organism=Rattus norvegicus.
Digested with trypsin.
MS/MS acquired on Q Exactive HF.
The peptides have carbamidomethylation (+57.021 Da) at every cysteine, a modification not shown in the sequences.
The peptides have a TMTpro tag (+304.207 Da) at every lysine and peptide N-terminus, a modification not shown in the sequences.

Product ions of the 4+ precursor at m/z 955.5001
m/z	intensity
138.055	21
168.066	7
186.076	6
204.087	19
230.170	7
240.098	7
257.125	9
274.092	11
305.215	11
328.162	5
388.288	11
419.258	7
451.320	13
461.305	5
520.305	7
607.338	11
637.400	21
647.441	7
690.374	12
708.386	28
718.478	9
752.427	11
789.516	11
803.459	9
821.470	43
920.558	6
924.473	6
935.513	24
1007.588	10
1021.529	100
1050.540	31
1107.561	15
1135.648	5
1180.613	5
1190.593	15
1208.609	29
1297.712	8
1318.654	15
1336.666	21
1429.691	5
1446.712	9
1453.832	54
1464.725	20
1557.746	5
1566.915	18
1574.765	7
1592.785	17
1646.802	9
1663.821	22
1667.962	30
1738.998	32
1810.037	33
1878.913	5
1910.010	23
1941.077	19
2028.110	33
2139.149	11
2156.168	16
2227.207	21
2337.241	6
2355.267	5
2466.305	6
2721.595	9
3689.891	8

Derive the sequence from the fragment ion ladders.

Given a precursor m/z of 955.5001 and a charge of 4+, the neutral mass equals 3817.971 Da.

y series, read from the C-terminus, beginning at water plus a proton (19.018):
y1 451.320: +432.302 = K(+304.21)
y2 637.400: +186.080 = W
y3 752.427: +115.027 = D
y5 924.473: +172.046 = possibly D + G
y6 1021.529: +97.056 = P
y7 1453.832: +432.303 = K(+304.21)
y8 1566.915: +113.083 = L/I
y9 1667.962: +101.047 = T
y10 1738.998: +71.036 = A
y11 1810.037: +71.039 = A
y12 1941.077: +131.040 = M
y13 2028.110: +87.033 = S
y14 2156.168: +128.058 = Q
y15 2227.207: +71.039 = A
y16 2355.267: +128.060 = Q
Last y ion to MH+: 1463.71 = residues left unassigned

Beginning at a proton (1.007), read the b ions from the N-terminus:
b1 419.258: +418.251 = N with the terminal +304.21
b2 520.305: +101.047 = T
b3 607.338: +87.033 = S
b4 708.386: +101.048 = T
b5 821.470: +113.084 = L/I
b6 935.513: +114.043 = N
b7 1050.540: +115.027 = a gap consistent with D
b8 1107.561: +57.021 = G
b9 1208.609: +101.048 = T
b10 1336.666: +128.057 = Q
b11 1464.725: +128.059 = Q
b12 1592.785: +128.060 = Q
b13 1663.821: +71.036 = A
b15 1878.913: +215.092 = possibly N + T, or Q + S

Combined: NTSTLN[115.027 Da]GTQQQAQSMAATLKP[172.046 Da]DWK. These steps give only the mass of each gap. L = Leu or Ile.

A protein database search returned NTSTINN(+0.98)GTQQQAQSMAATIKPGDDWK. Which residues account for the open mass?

115.027 Da is N(+0.98), whose residues add up to 115.027.
172.046 Da is GD, whose residues add up to 172.048.
Whole peptide: calculated 3817.973 Da, measured 3817.971.

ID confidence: 0.99
Assignments:
m/z 1021.53: y6
m/z 1453.83: y7
m/z 821.47: b5
m/z 2028.11: y13
m/z 1810.04: y11
m/z 1739.00: y10
m/z 1050.54: b7
m/z 1667.96: y9
m/z 1208.61: b9
m/z 708.39: b4
m/z 935.51: b6
m/z 1663.82: b13
m/z 2227.21: y15
m/z 637.40: y2
m/z 1336.67: b10
m/z 1464.73: b11
m/z 1941.08: y12
m/z 1566.92: y8
m/z 1592.79: b12
m/z 2156.17: y14
m/z 1107.56: b8
m/z 1318.65: b10-H2O
m/z 1190.59: b9-H2O
m/z 451.32: y1
m/z 690.37: b4-H2O
m/z 2139.15: y14-NH3
m/z 752.43: y3
m/z 305.22: whole tag
m/z 607.34: b3
m/z 257.13: internal-QQ
m/z 803.46: b5-H2O
m/z 1646.80: b13-NH3
m/z 1446.71: b11-H2O
m/z 718.48: internal-ATIK
m/z 1574.77: b12-H2O
m/z 647.44: internal-TIK
m/z 419.26: b1
m/z 520.31: b2
m/z 924.47: y5
m/z 2337.24: y16-H2O
m/z 2466.31: y17-NH3
m/z 2355.27: y16
m/z 1180.61: a9
m/z 1878.91: b15
m/z 328.16: internal-QQA